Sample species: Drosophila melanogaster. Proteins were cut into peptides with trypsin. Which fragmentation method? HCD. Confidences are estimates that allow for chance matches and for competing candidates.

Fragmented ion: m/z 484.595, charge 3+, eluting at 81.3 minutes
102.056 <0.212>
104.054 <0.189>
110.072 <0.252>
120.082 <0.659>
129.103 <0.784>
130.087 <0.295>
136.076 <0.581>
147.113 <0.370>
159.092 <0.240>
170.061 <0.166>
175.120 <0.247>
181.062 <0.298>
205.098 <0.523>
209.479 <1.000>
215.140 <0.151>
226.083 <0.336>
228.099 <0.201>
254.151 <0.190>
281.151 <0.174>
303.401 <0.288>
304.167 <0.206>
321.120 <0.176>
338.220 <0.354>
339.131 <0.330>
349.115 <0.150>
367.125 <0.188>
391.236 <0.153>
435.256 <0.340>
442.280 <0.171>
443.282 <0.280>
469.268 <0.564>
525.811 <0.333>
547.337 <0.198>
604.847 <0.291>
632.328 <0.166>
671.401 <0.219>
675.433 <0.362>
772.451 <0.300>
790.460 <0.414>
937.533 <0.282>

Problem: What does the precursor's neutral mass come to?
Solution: (m/z − 1.00728) × 3 = 1450.763 Da.

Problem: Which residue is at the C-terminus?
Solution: Lysine, K.

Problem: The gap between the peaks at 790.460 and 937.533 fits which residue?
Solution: It works out to 147.073, which fits phenylalanine (F) (residue mass 147.068).

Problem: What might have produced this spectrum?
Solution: ENGTIFDKRPFK (confidence 99%)

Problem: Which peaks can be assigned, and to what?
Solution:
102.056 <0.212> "a1"
104.054 <0.189> "n/a"
110.072 <0.252> "n/a"
120.082 <0.659> "immonium F"
129.103 <0.784> "y1-18"
130.087 <0.295> "y1-17"
136.076 <0.581> "n/a"
147.113 <0.370> "y1"
159.092 <0.240> "n/a"
170.061 <0.166> "n/a"
175.120 <0.247> "n/a"
181.062 <0.298> "n/a"
205.098 <0.523> "n/a"
209.479 <1.000> "n/a"
215.140 <0.151> "int TI"
226.083 <0.336> "b2-18"
228.099 <0.201> "n/a"
254.151 <0.190> "n/a"
281.151 <0.174> "n/a"
303.401 <0.288> "n/a"
304.167 <0.206> "n/a"
321.120 <0.176> "n/a"
338.220 <0.354> "y5^2"
339.131 <0.330> "n/a"
349.115 <0.150> "n/a"
367.125 <0.188> "n/a"
391.236 <0.153> "y3"
435.256 <0.340> "n/a"
442.280 <0.171> "n/a"
443.282 <0.280> "n/a"
469.268 <0.564> "y7^2"
525.811 <0.333> "y8^2"
547.337 <0.198> "y4"
604.847 <0.291> "y10^2"
632.328 <0.166> "n/a"
671.401 <0.219> "n/a"
675.433 <0.362> "y5"
772.451 <0.300> "y6-18"
790.460 <0.414> "y6"
937.533 <0.282> "y7"

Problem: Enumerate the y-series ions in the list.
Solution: y1, y3, y4, y5, y6, y7, y8 and y10.

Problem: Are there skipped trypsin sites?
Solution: Uncut after K8; total 1.

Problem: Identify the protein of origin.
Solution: RE40412p (Dmel\CG3420, Q8SYQ8), residues 48 to 59.